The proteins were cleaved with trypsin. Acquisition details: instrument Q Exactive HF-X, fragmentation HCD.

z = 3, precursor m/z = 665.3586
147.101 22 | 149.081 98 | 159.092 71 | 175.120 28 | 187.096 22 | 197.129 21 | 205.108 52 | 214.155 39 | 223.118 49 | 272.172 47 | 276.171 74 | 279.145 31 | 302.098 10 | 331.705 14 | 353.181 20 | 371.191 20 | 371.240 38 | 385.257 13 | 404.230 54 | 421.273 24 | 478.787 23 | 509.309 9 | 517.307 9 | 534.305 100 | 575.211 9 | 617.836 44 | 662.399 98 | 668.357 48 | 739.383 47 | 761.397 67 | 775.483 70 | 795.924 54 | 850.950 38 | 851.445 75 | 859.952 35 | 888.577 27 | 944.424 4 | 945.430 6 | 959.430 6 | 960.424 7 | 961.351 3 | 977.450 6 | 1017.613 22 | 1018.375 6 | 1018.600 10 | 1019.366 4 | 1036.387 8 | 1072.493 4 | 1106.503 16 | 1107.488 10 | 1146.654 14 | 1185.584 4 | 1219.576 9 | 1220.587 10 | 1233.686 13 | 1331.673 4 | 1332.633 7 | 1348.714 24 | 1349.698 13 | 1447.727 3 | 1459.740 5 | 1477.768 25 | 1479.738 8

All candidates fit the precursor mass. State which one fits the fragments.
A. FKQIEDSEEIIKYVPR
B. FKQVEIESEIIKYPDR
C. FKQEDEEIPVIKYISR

It's A: FKQIEDSEEIIKYVPR. How many b and y ions match? 21 for A, 5 for B and 5 for C.

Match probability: 99%
Interpreted peaks:
* 175.120 = y1
* 272.172 = y2
* 371.240 = y3
* 534.305 = y4
* 662.399 = y5
* 331.705 = y5++
* 775.483 = y6
* 1017.613 = y8
* 509.309 = y8++
* 1146.654 = y9
* 1233.686 = y10
* 1348.714 = y11
* 1477.768 = y12
* 739.383 = y12++
* 795.924 = y13++
* 859.952 = y14++
* 276.171 = b2
* 404.230 = b3
* 977.450 = b8
* 1106.503 = b9
* 1219.576 = b10
* 1459.740 = y12-H2O
* 850.950 = y14-H2O++
* 851.445 = y14-NH3++
* 960.424 = b8-NH3
* 197.129 = int. VP
* 353.181 = int. QIE-H2O
* 371.191 = int. QIE
* 1220.587 = b10 M+1